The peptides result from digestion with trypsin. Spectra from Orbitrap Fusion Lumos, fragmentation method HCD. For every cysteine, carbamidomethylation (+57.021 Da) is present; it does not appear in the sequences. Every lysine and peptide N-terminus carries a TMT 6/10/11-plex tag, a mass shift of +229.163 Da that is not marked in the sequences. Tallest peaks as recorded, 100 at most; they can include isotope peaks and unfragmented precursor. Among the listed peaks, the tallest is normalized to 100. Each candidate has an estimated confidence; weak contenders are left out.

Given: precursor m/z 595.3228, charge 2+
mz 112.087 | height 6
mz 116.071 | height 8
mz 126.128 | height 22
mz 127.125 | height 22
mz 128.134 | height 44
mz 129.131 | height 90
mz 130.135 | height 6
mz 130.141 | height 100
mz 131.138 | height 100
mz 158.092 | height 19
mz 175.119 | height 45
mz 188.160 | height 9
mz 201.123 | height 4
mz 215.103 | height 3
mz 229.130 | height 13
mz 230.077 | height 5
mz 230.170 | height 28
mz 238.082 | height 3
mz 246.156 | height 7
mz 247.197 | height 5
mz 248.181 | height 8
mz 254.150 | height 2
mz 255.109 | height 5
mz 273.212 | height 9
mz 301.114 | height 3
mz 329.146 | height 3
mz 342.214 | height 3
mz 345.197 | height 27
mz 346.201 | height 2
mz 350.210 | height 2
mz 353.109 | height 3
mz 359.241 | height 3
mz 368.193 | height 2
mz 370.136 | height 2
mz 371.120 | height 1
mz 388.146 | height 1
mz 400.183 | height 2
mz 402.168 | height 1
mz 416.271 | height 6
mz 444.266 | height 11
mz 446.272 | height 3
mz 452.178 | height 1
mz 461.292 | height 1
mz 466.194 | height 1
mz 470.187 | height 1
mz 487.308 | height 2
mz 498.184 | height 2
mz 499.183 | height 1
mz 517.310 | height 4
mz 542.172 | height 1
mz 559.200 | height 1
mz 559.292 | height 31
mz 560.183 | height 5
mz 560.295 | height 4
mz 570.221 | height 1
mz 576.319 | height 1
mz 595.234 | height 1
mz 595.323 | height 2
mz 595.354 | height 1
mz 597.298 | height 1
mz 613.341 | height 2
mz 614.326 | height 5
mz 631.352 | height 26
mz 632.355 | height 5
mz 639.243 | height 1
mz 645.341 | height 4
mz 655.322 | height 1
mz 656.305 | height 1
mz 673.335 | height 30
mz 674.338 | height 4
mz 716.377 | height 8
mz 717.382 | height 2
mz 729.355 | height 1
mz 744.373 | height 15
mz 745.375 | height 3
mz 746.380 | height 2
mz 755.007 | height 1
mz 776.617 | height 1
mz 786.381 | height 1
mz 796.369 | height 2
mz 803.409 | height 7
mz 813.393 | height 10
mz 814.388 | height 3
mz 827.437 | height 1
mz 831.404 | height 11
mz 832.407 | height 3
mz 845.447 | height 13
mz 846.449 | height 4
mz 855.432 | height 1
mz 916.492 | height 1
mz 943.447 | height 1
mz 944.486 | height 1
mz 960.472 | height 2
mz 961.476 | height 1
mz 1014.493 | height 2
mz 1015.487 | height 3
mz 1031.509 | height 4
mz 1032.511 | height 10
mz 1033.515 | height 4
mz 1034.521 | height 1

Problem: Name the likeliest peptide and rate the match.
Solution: DVDNASLAR
Confidence in the match: confident

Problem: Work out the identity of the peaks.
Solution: 175.119 y1, 246.156 y2, 359.241 y3, 446.272 y4, 517.310 y5, 631.352 y6, 845.447 y8, 345.197 b1, 444.266 b2, 559.292 b3, 673.335 b4, 744.373 b5, 831.404 b6, 944.486 b7, 158.092 y1-NH3, 229.130 y2-NH3, 342.214 y3-NH3, 613.341 y6-H2O, 614.326 y6-NH3, 729.355 y7-NH3, 827.437 y8-H2O, 655.322 b4-H2O, 656.305 b4-NH3, 813.393 b6-H2O, 416.271 a2, 645.341 a4, 716.377 a5, 803.409 a6, 916.492 a7, 595.323 parent++, 201.123 int(SL), 215.103 int(VD), 230.077 int(DN), 301.114 int(DNA), 329.146 int(VDN), 388.146 int(DNAS), 400.183 int(VDNA), 112.087 imm R-NH3, 230.170 whole tag, 126.128 reporter ion, 127.125 reporter ion, 128.134 reporter ion, 129.131 reporter ion, 130.135 reporter ion, 130.141 reporter ion, 131.138 reporter ion, 346.201 b1 iso1, 560.295 b3 iso1, 632.355 y6 iso1, 674.338 b4 iso1, 717.382 a5 iso1, 745.375 b5 iso1, 746.380 b5 iso2, 832.407 b6 iso1, 846.449 y8 iso1

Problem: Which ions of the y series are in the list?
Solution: y1, y2, y3, y4, y5, y6 and y8.

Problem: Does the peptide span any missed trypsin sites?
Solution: None were missed.